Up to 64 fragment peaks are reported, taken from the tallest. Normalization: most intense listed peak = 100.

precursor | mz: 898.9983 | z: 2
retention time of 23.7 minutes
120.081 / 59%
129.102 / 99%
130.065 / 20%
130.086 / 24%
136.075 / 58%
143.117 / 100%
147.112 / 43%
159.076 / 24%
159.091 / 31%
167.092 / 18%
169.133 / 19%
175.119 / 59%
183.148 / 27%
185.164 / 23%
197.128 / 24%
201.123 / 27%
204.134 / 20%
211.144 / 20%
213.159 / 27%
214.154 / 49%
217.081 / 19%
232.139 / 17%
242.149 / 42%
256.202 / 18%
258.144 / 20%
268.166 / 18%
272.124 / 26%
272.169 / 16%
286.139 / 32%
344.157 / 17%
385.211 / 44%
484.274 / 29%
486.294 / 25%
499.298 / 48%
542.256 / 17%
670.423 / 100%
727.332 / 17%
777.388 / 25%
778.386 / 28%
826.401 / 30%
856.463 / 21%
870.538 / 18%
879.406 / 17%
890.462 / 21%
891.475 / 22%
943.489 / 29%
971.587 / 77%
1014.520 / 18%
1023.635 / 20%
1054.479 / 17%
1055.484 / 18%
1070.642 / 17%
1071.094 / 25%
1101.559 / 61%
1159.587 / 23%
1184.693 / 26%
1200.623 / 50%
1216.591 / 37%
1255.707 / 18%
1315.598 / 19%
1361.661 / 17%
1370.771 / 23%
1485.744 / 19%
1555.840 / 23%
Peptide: (+57.02)-LAGQDANVTTVPVSVLR
Confidence: 65%
Observed mass: 1795.982 Da
Annotated peaks:
120.081 / 59% (unassigned)
129.102 / 99% (unassigned)
130.065 / 20% (unassigned)
130.086 / 24% (unassigned)
136.075 / 58% (unassigned)
143.117 / 100% (a1)
147.112 / 43% (unassigned)
159.076 / 24% (unassigned)
159.091 / 31% (unassigned)
167.092 / 18% (unassigned)
169.133 / 19% (unassigned)
175.119 / 59% (y1)
183.148 / 27% (unassigned)
185.164 / 23% (unassigned)
197.128 / 24% (unassigned)
201.123 / 27% (unassigned)
204.134 / 20% (unassigned)
211.144 / 20% (unassigned)
213.159 / 27% (unassigned)
214.154 / 49% (a2)
217.081 / 19% (unassigned)
232.139 / 17% (unassigned)
242.149 / 42% (b2)
256.202 / 18% (unassigned)
258.144 / 20% (unassigned)
268.166 / 18% (unassigned)
272.124 / 26% (unassigned)
272.169 / 16% (unassigned)
286.139 / 32% (unassigned)
344.157 / 17% (unassigned)
385.211 / 44% (unassigned)
484.274 / 29% (unassigned)
486.294 / 25% (y9^2)
499.298 / 48% (unassigned)
542.256 / 17% (b5)
670.423 / 100% (y6)
727.332 / 17% (b7)
777.388 / 25% (unassigned)
778.386 / 28% (unassigned)
826.401 / 30% (b8)
856.463 / 21% (unassigned)
870.538 / 18% (y8)
879.406 / 17% (unassigned)
890.462 / 21% (unassigned)
891.475 / 22% (unassigned)
943.489 / 29% (unassigned)
971.587 / 77% (y9)
1014.520 / 18% (unassigned)
1023.635 / 20% (unassigned)
1054.479 / 17% (unassigned)
1055.484 / 18% (unassigned)
1070.642 / 17% (y10)
1071.094 / 25% (unassigned)
1101.559 / 61% (unassigned)
1159.587 / 23% (unassigned)
1184.693 / 26% (y11)
1200.623 / 50% (unassigned)
1216.591 / 37% (unassigned)
1255.707 / 18% (unassigned)
1315.598 / 19% (unassigned)
1361.661 / 17% (unassigned)
1370.771 / 23% (y13)
1485.744 / 19% (unassigned)
1555.840 / 23% (y15)

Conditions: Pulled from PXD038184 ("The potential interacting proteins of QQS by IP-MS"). The sample comes from Arabidopsis thaliana. The sample: material: anthers; time: flower stage 12-15; extract: immunoprecipitate. Digestion was done with trypsin. Mass spectrometer LTQ, fragmentation HCD.